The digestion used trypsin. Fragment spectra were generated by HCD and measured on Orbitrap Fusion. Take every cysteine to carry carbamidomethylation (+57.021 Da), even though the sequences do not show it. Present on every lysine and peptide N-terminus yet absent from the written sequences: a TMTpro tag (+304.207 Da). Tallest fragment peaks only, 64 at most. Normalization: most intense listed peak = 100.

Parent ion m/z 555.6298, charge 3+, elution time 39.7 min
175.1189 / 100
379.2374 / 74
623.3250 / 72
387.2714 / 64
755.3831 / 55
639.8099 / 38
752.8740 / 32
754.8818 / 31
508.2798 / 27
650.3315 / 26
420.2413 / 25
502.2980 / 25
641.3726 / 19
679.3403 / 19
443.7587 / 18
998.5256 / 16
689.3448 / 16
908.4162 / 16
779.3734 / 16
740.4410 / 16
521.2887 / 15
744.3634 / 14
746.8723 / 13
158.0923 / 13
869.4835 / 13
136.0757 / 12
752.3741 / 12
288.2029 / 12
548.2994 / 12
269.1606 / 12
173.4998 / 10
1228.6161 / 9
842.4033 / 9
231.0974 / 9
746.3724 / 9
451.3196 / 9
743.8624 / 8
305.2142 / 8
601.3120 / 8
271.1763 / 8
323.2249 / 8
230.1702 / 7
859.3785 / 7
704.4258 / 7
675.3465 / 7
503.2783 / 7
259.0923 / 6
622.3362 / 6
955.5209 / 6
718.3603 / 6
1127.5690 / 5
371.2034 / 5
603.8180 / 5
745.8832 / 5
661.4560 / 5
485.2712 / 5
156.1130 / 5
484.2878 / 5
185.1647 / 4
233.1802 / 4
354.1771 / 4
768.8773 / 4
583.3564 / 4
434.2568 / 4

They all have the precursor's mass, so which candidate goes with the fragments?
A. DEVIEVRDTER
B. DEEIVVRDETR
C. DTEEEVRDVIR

Choice C, DTEEEVRDVIR.

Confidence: very strong, 99%
Ions assigned:
175.1189	y1+ +R
288.2029	y2+ +I
387.2714	y3+ +V
502.2980	y4+ +D
379.2374	y6++ +VR
443.7587	y7++ +E
508.2798	y8++ +E
623.3250	y10++ +TE
420.2413	b1+ +D
521.2887	b2+ +T
650.3315	b3+ +E
779.3734	b4+ +E
908.4162	b5+ +E
639.8099	b8++ +VRD
689.3448	b9++ +V
745.8832	b10++ +I
158.0923	y1-NH3+
271.1763	y2-NH3+
484.2878	y4-H2O+
485.2712	y4-NH3+
641.3726	y5-NH3+
740.4410	y6-NH3+
869.4835	y7-NH3+
998.5256	y8-NH3+
1127.5690	y9-NH3+
1228.6161	y10-NH3+
503.2783	b2-H2O+
622.3362	a3+
231.0974	internal-TE
259.0923	internal-EE
371.2034	internal-VRD
305.2142	intact tag